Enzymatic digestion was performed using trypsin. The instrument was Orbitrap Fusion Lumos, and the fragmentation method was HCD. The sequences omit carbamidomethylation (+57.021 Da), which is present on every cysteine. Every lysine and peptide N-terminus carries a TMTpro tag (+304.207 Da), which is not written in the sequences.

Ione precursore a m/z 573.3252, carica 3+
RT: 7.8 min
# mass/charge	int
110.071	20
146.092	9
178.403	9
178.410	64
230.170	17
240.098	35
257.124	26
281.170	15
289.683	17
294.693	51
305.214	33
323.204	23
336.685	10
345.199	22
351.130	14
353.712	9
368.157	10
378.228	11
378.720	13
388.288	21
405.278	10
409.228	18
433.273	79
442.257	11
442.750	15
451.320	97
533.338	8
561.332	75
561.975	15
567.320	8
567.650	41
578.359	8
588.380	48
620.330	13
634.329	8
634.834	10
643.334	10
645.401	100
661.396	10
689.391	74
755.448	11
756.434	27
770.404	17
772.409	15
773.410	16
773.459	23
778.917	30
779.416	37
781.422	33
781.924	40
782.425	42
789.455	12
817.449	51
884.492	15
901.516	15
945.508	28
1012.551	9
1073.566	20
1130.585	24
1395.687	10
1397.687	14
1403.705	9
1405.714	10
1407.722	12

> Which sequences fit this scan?
#1 QQQQQQGHK, probability 99%

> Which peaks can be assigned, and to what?
y3 (645.40); y1 (451.32); b1 (433.27); b2 (561.33); b3 (689.39); b4 (817.45); y2++ (294.69); y2 (588.38); parent-NH3+++ (567.65); cleaved tag (305.21); b5 (945.51); y4-NH3 (756.43); QQ internal (257.12); b7 (1130.59); y3++ (323.20); y4 (773.46); b6 (1073.57); immonium H (110.07); y5-NH3 (884.49); y5 (901.52); y5-NH3++ (442.75); y4-NH3++ (378.72); a4 (789.46); y4-H2O (755.45); a1 (405.28); y8-NH3++ (634.83); a3 (661.40); y6-NH3 (1012.55); a2 (533.34); b8++ (634.33); parent-H2O+++ (567.32)